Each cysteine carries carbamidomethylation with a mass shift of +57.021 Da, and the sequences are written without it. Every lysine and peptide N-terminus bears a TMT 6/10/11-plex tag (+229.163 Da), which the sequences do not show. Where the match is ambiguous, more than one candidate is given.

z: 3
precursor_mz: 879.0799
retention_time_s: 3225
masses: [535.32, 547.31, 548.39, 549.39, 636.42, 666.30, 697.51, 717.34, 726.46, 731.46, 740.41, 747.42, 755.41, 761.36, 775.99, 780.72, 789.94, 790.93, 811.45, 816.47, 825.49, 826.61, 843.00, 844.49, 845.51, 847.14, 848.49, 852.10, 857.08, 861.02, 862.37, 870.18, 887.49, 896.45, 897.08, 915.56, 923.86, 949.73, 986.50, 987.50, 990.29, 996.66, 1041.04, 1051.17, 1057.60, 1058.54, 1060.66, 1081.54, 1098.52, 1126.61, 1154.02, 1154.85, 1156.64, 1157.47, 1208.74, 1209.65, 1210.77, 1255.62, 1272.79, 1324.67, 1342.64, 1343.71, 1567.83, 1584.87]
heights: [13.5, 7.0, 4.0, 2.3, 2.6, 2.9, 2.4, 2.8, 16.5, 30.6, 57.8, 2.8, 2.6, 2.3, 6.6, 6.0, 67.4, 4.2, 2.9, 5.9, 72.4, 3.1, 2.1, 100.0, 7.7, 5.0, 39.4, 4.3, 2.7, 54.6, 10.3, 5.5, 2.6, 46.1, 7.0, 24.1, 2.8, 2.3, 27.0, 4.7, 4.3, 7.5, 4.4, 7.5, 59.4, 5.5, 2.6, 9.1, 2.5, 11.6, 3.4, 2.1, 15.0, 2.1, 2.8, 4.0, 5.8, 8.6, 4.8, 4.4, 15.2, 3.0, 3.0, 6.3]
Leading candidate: FSTAGSSGSDESHVAAAPPDICSR - 99%
PTMs: only the fixed ones | Elemental formula: C106[13C]4H172N31[15N]O41S | Share of listed intensity explained: 77% | Backbone bonds with an ion: 11 of 23 | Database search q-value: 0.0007 | Observed mass: 2634.218 Da | Residues whose order the peaks leave open: F1-A4, G5-D10, P19-D20, I21-R24
Peak assignments:
| m/z | ion |
|---|---|
| 535.32 | y4 |
| 547.31 | b3-H2O |
| 636.42 | b4 |
| 731.46 | b13-H2O 2+ |
| 740.41 | b13 2+ |
| 747.42 | y6 |
| 755.41 | y14 2+ |
| 789.94 | b14 2+ |
| 816.47 | b15-H2O 2+ |
| 825.49 | b15 2+ |
| 844.49 | y7 |
| 845.51 | y7 isotope |
| 861.02 | b16 2+ |
| 887.49 | b17-H2O 2+ |
| 896.45 | b17 2+ |
| 915.56 | y8 |
| 986.50 | y9 |
| 987.50 | y9 isotope |
| 1051.17 | b20 2+ |
| 1057.60 | y10 |
| 1058.54 | y10 isotope |
| 1126.61 | b10 |
| 1156.64 | y11 |
| 1157.47 | y11 isotope |
| 1255.62 | b11 |
| 1324.67 | b12-H2O |
| 1342.64 | b12 |
| 1343.71 | b12 isotope |

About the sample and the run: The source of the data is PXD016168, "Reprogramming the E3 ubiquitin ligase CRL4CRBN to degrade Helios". The sample was obtained from Homo sapiens. Sample details: run type: fraction series; strain: Jurkat; material: cells; health: T-cell acute lymphoblastic leukemia cell line; time: 4 hours; tmt channels: vehicle (DMSO) x3, ALV1 1 µM, ALV2 1 µM; fraction: 17. The peptides result from digestion with trypsin. These are CID spectra acquired on Orbitrap Fusion Lumos. Fragments were measured at unit resolution, so match them within 0.5 m/z.